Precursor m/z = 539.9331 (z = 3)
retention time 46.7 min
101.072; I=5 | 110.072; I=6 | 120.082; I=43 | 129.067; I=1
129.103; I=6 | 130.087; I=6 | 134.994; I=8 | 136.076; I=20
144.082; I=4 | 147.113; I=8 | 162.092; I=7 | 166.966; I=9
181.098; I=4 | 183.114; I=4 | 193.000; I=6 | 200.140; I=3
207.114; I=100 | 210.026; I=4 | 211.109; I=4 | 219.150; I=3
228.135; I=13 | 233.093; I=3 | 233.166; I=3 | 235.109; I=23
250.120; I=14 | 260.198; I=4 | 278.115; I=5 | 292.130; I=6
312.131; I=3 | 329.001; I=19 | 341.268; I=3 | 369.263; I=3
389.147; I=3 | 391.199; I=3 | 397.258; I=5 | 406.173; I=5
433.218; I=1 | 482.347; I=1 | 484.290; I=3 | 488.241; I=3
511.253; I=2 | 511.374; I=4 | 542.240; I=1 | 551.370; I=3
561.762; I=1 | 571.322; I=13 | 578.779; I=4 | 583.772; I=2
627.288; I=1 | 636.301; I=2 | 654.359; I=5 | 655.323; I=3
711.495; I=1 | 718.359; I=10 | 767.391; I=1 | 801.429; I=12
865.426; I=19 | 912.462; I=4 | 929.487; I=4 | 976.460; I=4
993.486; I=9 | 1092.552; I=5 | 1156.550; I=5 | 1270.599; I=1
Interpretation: SFINYQFM[Oxidation]SSHIK
ID confidence: firm
Chemical formula: C74H108N18O21S
Precursor error: +7.3 ppm
Explained intensity: 77%
Bond coverage: 11 of 12
Source protein: Transcriptional regulator Kaiso (ZBTB33, Q86T24)
Organism: Homo sapiens
Observed mass: 1616.777 Da
Order taken from the database: S1-F2
Ions assigned: imm(Q) 101.072; imm(H) 110.072; imm(F) 120.082; y1-H2O 129.103; y1-NH3 130.087; imm(Y) 136.076; y1 147.113; internal-IN-CO 200.140; a2 207.114; internal-IN 228.135; b2 235.109; internal-NY-CO 250.120; y2 260.198; internal-NY 278.115; internal-YQ 292.130; internal-SSH 312.131; internal-INY 391.199; y3 397.258; internal-NYQ 406.173; y7++ 433.218; y4 484.290; y8-H2O++ 488.241; y5 571.322; y9++ 578.779; y10-NH3++ 627.288; y6-CH4SO 654.359; y6 718.359; y7-CH4SO 801.429; y7 865.426; y8-CH4SO 929.487; y8-NH3 976.460; y8 993.486; y9-CH4SO 1092.552; y9 1156.550; y10 1270.599

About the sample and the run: The sample comes from Homo sapiens. Digestion of the proteins employed trypsin. Fragmentation mode: HCD.